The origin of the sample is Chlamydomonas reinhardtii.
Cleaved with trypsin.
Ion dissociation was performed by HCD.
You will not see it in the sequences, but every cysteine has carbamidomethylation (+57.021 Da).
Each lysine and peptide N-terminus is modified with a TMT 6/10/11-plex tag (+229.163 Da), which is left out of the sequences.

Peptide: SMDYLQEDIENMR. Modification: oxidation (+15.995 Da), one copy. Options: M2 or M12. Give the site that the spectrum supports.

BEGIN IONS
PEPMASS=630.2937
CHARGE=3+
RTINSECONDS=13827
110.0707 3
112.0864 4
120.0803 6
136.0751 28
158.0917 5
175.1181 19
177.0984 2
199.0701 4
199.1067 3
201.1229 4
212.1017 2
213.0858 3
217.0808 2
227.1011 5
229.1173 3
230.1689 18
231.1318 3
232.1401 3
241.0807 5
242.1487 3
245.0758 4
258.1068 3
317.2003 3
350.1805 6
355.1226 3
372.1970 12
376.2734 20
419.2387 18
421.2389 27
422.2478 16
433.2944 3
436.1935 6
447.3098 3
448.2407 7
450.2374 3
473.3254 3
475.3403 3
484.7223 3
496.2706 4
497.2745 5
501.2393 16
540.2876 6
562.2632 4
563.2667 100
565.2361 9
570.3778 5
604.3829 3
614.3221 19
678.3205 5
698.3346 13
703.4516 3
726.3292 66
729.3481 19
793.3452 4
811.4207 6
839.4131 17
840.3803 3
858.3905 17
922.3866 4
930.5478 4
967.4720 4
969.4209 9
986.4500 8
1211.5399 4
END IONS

A fit to b3 at 563.2667, b4 at 726.3292 and b5 at 839.4131 is obtained with M12 and not with M2. The site is M12: SMDYLQEDIENM[+15.9949]R.

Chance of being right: 99%
Identified fragments: 112.0864 -> imm(R-NH3) | 136.0751 -> imm(Y) | 158.0917 -> y1-NH3 | 175.1181 -> y1 | 201.1229 -> internal DI-CO | 217.0808 -> internal ED-CO | 229.1173 -> internal DI | 230.1689 -> whole tag | 242.1487 -> internal LQ | 245.0758 -> internal ED | 258.1068 -> internal QE | 317.2003 -> b1 | 372.1970 -> y3-CH4SO | 436.1935 -> y3 | 448.2407 -> b2 | 501.2393 -> y4-CH4SO | 563.2667 -> b3 | 565.2361 -> y4 | 614.3221 -> y5-CH4SO | 678.3205 -> y5 | 698.3346 -> a4 | 726.3292 -> b4 | 729.3481 -> y6-CH4SO | 793.3452 -> y6 | 811.4207 -> a5 | 839.4131 -> b5 | 858.3905 -> y7-CH4SO | 922.3866 -> y7 | 967.4720 -> b6 | 986.4500 -> y8-CH4SO | 1211.5399 -> b8